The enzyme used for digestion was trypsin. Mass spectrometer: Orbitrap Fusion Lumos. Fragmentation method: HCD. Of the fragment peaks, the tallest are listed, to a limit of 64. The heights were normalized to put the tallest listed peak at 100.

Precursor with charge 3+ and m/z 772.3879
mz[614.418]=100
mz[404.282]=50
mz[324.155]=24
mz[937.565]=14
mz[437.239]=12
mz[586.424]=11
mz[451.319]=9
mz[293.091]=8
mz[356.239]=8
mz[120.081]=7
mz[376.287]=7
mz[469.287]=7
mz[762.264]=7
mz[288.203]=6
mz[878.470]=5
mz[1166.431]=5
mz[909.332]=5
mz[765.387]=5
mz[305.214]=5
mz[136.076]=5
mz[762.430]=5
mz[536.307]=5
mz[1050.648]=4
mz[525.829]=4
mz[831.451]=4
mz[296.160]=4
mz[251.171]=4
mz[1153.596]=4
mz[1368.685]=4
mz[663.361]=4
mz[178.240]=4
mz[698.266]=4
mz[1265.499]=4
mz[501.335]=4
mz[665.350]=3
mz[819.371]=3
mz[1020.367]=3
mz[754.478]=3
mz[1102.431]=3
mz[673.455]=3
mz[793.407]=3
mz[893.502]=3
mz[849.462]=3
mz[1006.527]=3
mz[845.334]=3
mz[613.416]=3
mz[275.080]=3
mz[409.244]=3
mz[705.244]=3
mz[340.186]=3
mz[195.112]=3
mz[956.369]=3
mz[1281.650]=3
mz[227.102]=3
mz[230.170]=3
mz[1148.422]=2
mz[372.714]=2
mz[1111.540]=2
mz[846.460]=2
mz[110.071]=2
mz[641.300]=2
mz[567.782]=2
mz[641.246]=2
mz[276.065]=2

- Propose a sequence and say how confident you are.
  (tmtpro)-VPLPPELVEQFGHM(ox)QC(cam)N (confident)

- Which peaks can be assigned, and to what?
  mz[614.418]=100 [b3]
mz[404.282]=50 [b1]
mz[324.155]=24 [int(PPE)]
mz[937.565]=14 [b6]
mz[437.239]=12 [int(LPPE)]
mz[586.424]=11 [a3]
mz[451.319]=9 [unassigned]
mz[293.091]=8 [y2]
mz[356.239]=8 [unassigned]
mz[120.081]=7 [imm. F]
mz[376.287]=7 [a1]
mz[469.287]=7 [unassigned]
mz[762.264]=7 [y6]
mz[288.203]=6 [unassigned]
mz[878.470]=5 [unassigned]
mz[1166.431]=5 [y9]
mz[909.332]=5 [y7]
mz[765.387]=5 [unassigned]
mz[305.214]=5 [intact tag]
mz[136.076]=5 [unassigned]
mz[762.430]=5 [unassigned]
mz[536.307]=5 [int(PPELV)]
mz[1050.648]=4 [b7]
mz[525.829]=4 [unassigned]
mz[831.451]=4 [unassigned]
mz[296.160]=4 [unassigned]
mz[251.171]=4 [unassigned]
mz[1153.596]=4 [unassigned]
mz[1368.685]=4 [unassigned]
mz[663.361]=4 [unassigned]
mz[178.240]=4 [unassigned]
mz[698.266]=4 [y6-64]
mz[1265.499]=4 [y10]
mz[501.335]=4 [b2]
mz[665.350]=3 [int(PPELVE)]
mz[819.371]=3 [unassigned]
mz[1020.367]=3 [y8-17]
mz[754.478]=3 [unassigned]
mz[1102.431]=3 [y9-64]
mz[673.455]=3 [unassigned]
mz[793.407]=3 [unassigned]
mz[893.502]=3 [unassigned]
mz[849.462]=3 [unassigned]
mz[1006.527]=3 [unassigned]
mz[845.334]=3 [y7-64]
mz[613.416]=3 [unassigned]
mz[275.080]=3 [y2-18]
mz[409.244]=3 [unassigned]
mz[705.244]=3 [y5]
mz[340.186]=3 [int(PEL)]
mz[195.112]=3 [int(PP)]
mz[956.369]=3 [unassigned]
mz[1281.650]=3 [unassigned]
mz[227.102]=3 [int(PE)]
mz[230.170]=3 [unassigned]
mz[1148.422]=2 [y9-18]
mz[372.714]=2 [unassigned]
mz[1111.540]=2 [unassigned]
mz[846.460]=2 [unassigned]
mz[110.071]=2 [imm. H]
mz[641.300]=2 [unassigned]
mz[567.782]=2 [unassigned]
mz[641.246]=2 [y5-64]
mz[276.065]=2 [y2-17]

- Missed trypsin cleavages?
  No.

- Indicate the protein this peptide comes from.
  Nuclear pore complex protein Nup155 (NUP155, O75694), residues 87 to 103.

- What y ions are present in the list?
  y2, y5, y6, y7, y9 and y10.

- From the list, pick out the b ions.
  b1, b2, b3, b6 and b7.